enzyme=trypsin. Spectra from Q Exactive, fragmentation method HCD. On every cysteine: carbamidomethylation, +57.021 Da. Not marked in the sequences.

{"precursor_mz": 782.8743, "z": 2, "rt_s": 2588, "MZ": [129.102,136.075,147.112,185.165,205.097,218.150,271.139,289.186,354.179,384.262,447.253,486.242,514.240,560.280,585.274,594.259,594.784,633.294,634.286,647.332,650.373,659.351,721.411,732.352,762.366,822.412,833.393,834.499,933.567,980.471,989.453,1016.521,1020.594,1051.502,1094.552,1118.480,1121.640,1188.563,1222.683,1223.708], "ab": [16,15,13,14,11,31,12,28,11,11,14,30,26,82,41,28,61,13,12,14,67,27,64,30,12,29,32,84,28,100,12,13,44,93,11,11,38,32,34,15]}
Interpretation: FGATHAFADAESAAAK (prob. 0.99)
Error: +1.5 ppm; Intensity explained: 50%; Backbone bonds with an ion: 12 of 15; Stretches of unproven order: F1-G2, A3-T4, S12-A13
Fragment ions: y1-H2O (129.102), y1 (147.112), b2 (205.097), y2 (218.150), y3 (289.186), y5 (447.253), a5 (486.242), b5 (514.240), b6 (585.274), b12-H2O++ (594.259), y12++ (594.784), y7 (647.332), b7 (732.352), y8 (762.366), y9 (833.393), y10 (980.471), b10 (989.453), y11 (1051.502), b11 (1118.480), y12 (1188.563)
Likely also present: AAGAATTSVIAPLQHR, 2+, precursor 782.44. Ions: b4 (271.139), y5 (650.373), y6 (721.411), y9 (1020.594), y10 (1121.640), y11 (1222.683)